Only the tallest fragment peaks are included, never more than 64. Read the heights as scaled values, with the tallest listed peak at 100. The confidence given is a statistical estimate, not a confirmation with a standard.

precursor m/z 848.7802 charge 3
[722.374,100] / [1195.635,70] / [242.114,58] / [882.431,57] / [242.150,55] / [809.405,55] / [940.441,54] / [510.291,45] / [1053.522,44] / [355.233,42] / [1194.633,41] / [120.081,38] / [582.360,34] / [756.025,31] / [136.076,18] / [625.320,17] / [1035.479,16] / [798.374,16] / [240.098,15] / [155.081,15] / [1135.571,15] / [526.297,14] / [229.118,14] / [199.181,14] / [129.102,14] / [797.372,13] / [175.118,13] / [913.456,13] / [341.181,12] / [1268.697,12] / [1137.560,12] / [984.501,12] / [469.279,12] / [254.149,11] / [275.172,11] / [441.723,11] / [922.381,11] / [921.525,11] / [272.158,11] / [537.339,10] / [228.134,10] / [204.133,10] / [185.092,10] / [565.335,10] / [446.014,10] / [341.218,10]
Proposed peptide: LQLLNPEIEAEQILMSPN(+0.98)SYIK
Confidence: 90%
Modifications: deamidation on N18; Elemental formula: C114H186N26O37S; Precursor error: -0.2 ppm; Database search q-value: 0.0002; Protein: Nuclear pore membrane glycoprotein 210 (NUP210, Q8TEM1); Residues: 1286-1307; Order not fixed by the main ion series: L1-Q2, L4-N5, P6-I8, E9-I13, S19-K22
Ions assigned: 722.374 (y6), 242.150 (b2), 809.405 (y7), 940.441 (y8), 510.291 (y4), 1053.522 (y9), 355.233 (b3), 582.360 (b5), 136.076 (immonium Y), 625.320 (y5), 129.102 (y1-H2O), 469.279 (internal-QLLN), 921.525 (b8), 228.134 (internal-LN), 185.092 (internal-SP), 565.335 (b5-NH3), 341.218 (internal-LLN)

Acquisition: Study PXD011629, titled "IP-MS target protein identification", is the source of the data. The proteins were cleaved with trypsin. Note that fragmentation was by HCD.